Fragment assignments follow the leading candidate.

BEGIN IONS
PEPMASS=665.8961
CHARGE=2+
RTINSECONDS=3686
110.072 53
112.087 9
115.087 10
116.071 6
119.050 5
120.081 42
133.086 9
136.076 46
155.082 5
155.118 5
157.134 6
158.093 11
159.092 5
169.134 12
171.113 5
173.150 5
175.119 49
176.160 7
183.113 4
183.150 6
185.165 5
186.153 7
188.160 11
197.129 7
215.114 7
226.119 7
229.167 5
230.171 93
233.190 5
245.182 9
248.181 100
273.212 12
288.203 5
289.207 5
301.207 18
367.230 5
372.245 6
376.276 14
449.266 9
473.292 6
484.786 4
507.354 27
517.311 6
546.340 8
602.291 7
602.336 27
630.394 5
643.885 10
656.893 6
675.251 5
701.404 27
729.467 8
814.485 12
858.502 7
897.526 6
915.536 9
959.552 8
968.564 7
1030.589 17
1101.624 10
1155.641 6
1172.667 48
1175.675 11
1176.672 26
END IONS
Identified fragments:
intact tag 230.171
y1+ 175.119
b5+ 701.404
b4+ 602.336
b1+ 301.207
y10+ 1030.589
b6+ 814.485
a1+ 273.212
y1-NH3+ 158.093
imm. R-NH3 112.087
b7+ 915.536
y9+ 959.552
y7+ 729.467
y2-NH3+ 215.114
y8+ 858.502
b8-H2O+ 968.564
y5+ 517.311
b3+ 473.292
b2+ 372.245
prec-H2O++ 656.893
b7-H2O+ 897.526
y6+ 630.394
Top hit: (tmt)-AATEVLTALGR
Confidence: 0.99
Other contenders: none
Mass error: -3.2 ppm; Protein match: Exoribonuclease II (Synpcc7942_1124, Q31P65); Position in protein: 198-208; Taxon: Synechococcus elongatus; Precursor neutral mass: 1329.778 Da; Residues the ladder does not order: A8-G10

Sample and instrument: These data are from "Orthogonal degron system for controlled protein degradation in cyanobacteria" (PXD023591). This sample is of Synechococcus elongatus PCC 7942 = FACHB-805 origin. Sample details: strain: PCC 7942; method: TMT labelling, nanoLC-MS/MS Q Exactive HF-X, HCD DDA; mixed conditions: uninduced, 2 h induced, 4 h induced degron system (3 replicates each). Proteins were proteolysed with trypsin.